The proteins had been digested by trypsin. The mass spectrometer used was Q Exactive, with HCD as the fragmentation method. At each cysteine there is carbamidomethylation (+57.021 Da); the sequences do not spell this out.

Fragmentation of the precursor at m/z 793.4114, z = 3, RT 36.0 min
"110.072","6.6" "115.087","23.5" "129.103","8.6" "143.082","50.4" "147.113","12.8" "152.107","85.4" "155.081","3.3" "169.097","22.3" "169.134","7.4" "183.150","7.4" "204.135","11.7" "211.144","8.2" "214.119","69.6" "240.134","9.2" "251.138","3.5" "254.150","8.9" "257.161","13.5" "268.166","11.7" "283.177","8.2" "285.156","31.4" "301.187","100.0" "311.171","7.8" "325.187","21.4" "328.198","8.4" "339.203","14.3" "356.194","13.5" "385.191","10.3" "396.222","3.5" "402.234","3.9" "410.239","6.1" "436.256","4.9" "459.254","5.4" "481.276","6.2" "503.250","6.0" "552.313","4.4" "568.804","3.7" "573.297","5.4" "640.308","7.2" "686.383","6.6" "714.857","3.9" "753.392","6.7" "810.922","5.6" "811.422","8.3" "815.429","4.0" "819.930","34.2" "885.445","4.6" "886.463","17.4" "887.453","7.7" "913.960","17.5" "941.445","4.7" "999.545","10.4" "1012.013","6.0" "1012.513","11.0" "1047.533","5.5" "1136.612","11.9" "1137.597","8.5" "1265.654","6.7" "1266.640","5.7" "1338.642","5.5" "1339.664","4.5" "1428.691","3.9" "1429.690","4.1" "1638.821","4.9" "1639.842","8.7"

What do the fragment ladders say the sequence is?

The precursor's neutral mass is 2377.212 Da, given m/z 793.4114 and charge 3+.

y-ion ladder, read starting at the C-terminus, from H2O plus a proton (19.018):
y1 147.113: +128.095 = K
y2 204.135: +57.022 = G
y3 301.187: +97.052 = P
y4 402.234: +101.047 = T
y5 459.254: +57.020 = G
y6 573.297: +114.043 = N
y7 686.383: +113.086 = L/I
y8 815.429: +129.046 = E
y9 886.463: +71.034 = A
y10 999.545: +113.082 = L/I
y11 1136.612: +137.067 = H
y12 1265.654: +129.042 = E
Taking the last y ion from MH+ leaves 1112.57 = an unassigned stretch

Here is the b series, read from the N-terminus and starting from a proton (1.007):
b2 143.082: +142.075 = perhaps A + A
b3 214.119: +71.037 = A
b4 285.156: +71.037 = A
b5 356.194: +71.038 = A
b? 552.313: +196.119 = possibly P + V (order not shown)

Between the cleavages of b 552.313 and y 1265.654, by the precursor mass: 561.26 = an unassigned stretch

Together the steps give <gap 142.075>AAA<gap 196.119><gap 561.26>EHLAELNGTPGK, with each open stretch written as its mass. Leu and Ile weigh the same, so both are written L.

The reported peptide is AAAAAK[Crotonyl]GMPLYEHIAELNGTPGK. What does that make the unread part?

142.075: AA, 142.074 by calculation
196.119: K[Crotonyl], 196.121 by calculation
561.26: GMPLY, 561.262 by calculation
Peptide mass: 2377.210 Da (calculated).

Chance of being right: 99%
Marked peaks:
147.113  y1+
204.135  y2+
301.187  y3+
402.234  y4+
459.254  y5+
573.297  y6+
686.383  y7+
815.429  y8+
886.463  y9+
999.545  y10+
1136.612  y11+
568.804  y11++
1265.654  y12+
1428.691  y13+
714.857  y13++
1638.821  y15+
819.930  y15++
885.445  y16++
913.960  y17++
1012.013  y18++
1047.533  y19++
143.082  b2+
214.119  b3+
285.156  b4+
356.194  b5+
552.313  b6+
129.103  y1-H2O+
283.177  y3-H2O+
810.922  y15-H2O++
811.422  y15-NH3++
115.087  a2+
257.161  a4+
328.198  a5+
155.081  PG internal
183.150  PL-CO internal
211.144  PL internal
254.150  K[Crotonyl]G internal
268.166  AK[Crotonyl] internal
325.187  AK[Crotonyl]G internal
339.203  AAK[Crotonyl] internal
385.191  K[Crotonyl]GM internal
396.222  AAK[Crotonyl]G internal
410.239  AAAK[Crotonyl] internal
503.250  PLYE internal
640.308  PLYEH internal
753.392  PLYEHI internal
110.072  H immonium
1012.513  y18++ iso1
1429.690  y13+ iso1